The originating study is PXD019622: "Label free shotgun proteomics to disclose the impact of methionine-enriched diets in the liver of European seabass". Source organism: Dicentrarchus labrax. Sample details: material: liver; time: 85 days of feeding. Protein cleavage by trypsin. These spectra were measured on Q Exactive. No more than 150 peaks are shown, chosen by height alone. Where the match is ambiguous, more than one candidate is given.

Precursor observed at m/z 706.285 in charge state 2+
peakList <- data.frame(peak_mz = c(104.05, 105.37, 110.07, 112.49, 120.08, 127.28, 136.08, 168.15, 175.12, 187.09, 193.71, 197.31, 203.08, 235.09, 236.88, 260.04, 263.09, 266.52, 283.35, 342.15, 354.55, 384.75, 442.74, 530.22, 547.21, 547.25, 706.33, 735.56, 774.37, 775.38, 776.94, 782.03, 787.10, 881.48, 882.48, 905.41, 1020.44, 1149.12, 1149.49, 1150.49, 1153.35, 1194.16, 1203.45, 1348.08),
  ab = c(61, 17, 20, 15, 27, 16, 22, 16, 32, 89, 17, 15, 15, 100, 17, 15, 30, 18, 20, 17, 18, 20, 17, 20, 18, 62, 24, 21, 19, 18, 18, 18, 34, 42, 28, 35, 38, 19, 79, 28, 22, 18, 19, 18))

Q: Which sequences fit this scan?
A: MMEDMNLNEER
P(correct): 0.99
Alternatives: none

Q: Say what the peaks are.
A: 175.12 [y1 +R] | 547.25 [y4 +NEE] | 774.37 [y6 +NL] | 905.41 [y7 +M] | 1020.44 [y8 +D] | 1149.49 [y9 +E] | 263.09 [b2 +MM] | 530.22 [y4-NH3] | 235.09 [a2] | 104.05 [immonium M] | 1150.49 [y9 M+1]

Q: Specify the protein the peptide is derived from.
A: Diaphanous-related formin 2 (A0A8C4FEW6), residues 64 to 74; it is shared, with other genes numbering 4.

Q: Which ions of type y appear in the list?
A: y1, y4, y6, y7, y8 and y9.

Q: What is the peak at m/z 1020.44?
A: The ion y8 accounts for m/z 1020.44: the last 8 residues (DMNLNEER), charge 1+.

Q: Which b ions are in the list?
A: b2.